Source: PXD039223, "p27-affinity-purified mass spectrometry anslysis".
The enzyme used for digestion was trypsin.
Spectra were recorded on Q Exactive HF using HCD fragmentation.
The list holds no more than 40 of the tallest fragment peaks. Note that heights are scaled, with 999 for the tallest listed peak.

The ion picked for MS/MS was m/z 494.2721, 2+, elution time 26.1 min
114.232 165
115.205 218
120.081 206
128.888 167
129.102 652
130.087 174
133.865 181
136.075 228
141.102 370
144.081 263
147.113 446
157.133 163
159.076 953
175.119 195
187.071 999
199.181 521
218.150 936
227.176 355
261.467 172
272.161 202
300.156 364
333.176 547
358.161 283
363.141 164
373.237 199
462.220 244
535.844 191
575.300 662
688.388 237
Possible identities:
* DALIIEDAK 0.99
Formula: C43H74N10O16 | Mass error: +1.2 ppm | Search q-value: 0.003 | Observed mass: 986.530 Da | Order not fixed by the main ion series: D1-A2
Ions assigned:
* 147.113 = y1
* 218.150 = y2
* 333.176 = y3
* 462.220 = y4
* 575.300 = y5
* 688.388 = y6
* 187.071 = b2
* 300.156 = b3
* 129.102 = y1-H2O
* 130.087 = y1-NH3
* 159.076 = a2
* 272.161 = a3
* 199.181 = int. LI-CO
* 227.176 = int. LI
* 358.161 = int. IED